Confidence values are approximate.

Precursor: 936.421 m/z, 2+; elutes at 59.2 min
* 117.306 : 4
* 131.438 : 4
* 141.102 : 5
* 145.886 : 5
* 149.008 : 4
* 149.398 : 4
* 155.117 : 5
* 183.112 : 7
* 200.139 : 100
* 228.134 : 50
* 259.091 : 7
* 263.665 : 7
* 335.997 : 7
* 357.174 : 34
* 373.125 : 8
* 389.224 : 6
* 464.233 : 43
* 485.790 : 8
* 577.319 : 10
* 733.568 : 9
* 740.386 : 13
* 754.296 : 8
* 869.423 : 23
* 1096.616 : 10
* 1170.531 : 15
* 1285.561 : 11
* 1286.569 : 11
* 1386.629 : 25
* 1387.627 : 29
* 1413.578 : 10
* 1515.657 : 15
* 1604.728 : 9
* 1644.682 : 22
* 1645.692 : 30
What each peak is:
464.233: y4
577.319: y5 +I
740.386: y6 +Y
869.423: y7 +E
1170.531: y10 +SDV
1285.561: y11 +D
1386.629: y12 +T
1515.657: y13 +E
1644.682: y14 +E
228.134: b2 +NI
357.174: b3 +E
200.139: a2
259.091: internal EE
1286.569: y11 M+1
1387.627: y12 M+1
1645.692: y14 M+1
Match: NIEETDSDVEYISETK (near certain, 99%)
Molecular formula: C78H122N18O35
Species: Homo sapiens
Residues the ladder does not order: N1-I2, S7-V9, S13-K16

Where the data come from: In terms of species, the sample is from Homo sapiens. The proteins had been digested by trypsin. Fragmentation type: HCD.